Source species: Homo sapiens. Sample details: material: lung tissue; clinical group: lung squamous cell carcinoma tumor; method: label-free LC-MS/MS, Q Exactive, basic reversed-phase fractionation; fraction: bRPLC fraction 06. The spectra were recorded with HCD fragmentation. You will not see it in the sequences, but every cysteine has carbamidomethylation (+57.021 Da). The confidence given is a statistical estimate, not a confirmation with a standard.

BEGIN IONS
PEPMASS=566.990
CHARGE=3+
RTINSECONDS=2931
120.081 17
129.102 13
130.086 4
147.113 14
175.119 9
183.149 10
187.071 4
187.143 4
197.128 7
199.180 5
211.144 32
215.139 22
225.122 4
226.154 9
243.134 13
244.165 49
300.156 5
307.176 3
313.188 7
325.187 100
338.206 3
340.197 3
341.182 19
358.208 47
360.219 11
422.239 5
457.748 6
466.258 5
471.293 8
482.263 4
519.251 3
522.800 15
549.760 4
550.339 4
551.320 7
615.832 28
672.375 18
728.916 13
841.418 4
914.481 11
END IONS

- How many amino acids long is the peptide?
  14 residues.

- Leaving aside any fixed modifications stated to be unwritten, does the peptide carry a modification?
  Negative.

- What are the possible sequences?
  ELLLGEIPDRLQFR [99%]

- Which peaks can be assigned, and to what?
  175.119 y1, 360.219 y5++, 466.258 y7++, 522.800 y8++, 615.832 y10++, 672.375 y11++, 728.916 y12++, 243.134 b2, 914.481 y7-NH3, 457.748 y7-NH3++, 225.122 b2-H2O, 338.206 b3-H2O, 215.139 a2, 300.156 int. LGE, 120.081 imm(F)